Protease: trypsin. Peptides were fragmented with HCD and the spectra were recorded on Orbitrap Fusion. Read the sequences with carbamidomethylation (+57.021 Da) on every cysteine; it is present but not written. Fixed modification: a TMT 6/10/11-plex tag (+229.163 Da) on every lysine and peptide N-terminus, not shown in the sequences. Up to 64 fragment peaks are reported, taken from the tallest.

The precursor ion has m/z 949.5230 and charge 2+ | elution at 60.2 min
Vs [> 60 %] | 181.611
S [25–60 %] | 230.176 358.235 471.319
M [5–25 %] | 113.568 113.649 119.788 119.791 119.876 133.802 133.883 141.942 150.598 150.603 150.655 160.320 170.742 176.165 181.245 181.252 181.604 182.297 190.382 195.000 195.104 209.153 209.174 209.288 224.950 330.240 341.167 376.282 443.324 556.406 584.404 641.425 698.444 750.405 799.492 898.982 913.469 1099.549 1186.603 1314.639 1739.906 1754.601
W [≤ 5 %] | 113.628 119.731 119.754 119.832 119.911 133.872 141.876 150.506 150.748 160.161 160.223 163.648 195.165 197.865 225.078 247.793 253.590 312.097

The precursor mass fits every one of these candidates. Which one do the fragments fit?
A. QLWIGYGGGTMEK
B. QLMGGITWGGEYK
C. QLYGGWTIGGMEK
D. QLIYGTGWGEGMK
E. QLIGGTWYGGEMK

Option E. b and y ions that find a matching peak: 3 for A, 3 for B, 4 for C, 6 for D and 11 for E.

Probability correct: 99%
Assignments: 376.282 = y1, 750.405 = y5, 913.469 = y6, 1099.549 = y7, 1314.639 = y10, 358.235 = b1, 471.319 = b2, 584.404 = b3, 641.425 = b4, 698.444 = b5, 799.492 = b6, 330.240 = a1, 443.324 = a2, 556.406 = a3